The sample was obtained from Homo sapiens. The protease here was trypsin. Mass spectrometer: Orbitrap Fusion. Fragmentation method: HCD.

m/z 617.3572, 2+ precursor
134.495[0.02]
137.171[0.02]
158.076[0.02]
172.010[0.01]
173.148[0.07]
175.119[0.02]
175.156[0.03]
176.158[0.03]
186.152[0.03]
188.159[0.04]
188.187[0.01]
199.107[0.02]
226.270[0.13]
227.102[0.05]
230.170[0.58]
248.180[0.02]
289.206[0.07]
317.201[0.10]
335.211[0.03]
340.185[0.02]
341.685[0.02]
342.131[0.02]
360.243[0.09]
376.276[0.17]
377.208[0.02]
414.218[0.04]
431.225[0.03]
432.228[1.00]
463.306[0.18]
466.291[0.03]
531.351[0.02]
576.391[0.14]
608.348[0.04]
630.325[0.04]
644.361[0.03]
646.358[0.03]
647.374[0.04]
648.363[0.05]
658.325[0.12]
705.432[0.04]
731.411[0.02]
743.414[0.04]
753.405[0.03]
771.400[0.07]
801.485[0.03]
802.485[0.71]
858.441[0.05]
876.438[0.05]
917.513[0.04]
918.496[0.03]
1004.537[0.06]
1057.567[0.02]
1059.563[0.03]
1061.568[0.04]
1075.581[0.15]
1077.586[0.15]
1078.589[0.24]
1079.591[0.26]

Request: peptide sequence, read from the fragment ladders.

Precursor at m/z 617.3572 and 2+, hence neutral mass 1232.700 Da.

y ions in order from the C-terminus, measured from water plus a proton (19.018):
y1 376.276: +357.258 = K(+229.16)
y2 463.306: +87.030 = S
y3 576.391: +113.085 = L/I
y4 705.432: +129.041 = E
y5 802.485: +97.053 = P
y6 917.513: +115.028 = D
Step from the final y ion to the whole peptide (MH+): 316.19 = S with the terminal +229.16

Reading the b ions from the N-terminus, with a proton (1.007) as the start:
b1 317.201: +316.194 = S with the terminal +229.16
b2 432.228: +115.027 = D
b4 658.325: +226.097 = a mass that would fit E + P
b5 771.400: +113.075 = L/I
b6 858.441: +87.041 = S
What is left from the last b ion to MH+ less water: 357.26 = K(+229.16)

(tmt)-SDPELSK(tmt), calculated mass 1232.702 Da, is the peptide that was matched. The ladders do not distinguish L from I.

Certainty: 99%
Ion assignments: int. PE-CO 199.107, int. PE 227.102, cleaved tag 230.170, a1 289.206, b1 317.201, int. PEL 340.185, int. DPE 342.131, y1 376.276, b2-H2O 414.218, b2 432.228, y2 463.306, y3 576.391, precursor-H2O²⁺ 608.348, a4 630.325, b4 658.325, y4 705.432, a5 743.414, b5 771.400, y5 802.485, b6 858.441, y6 917.513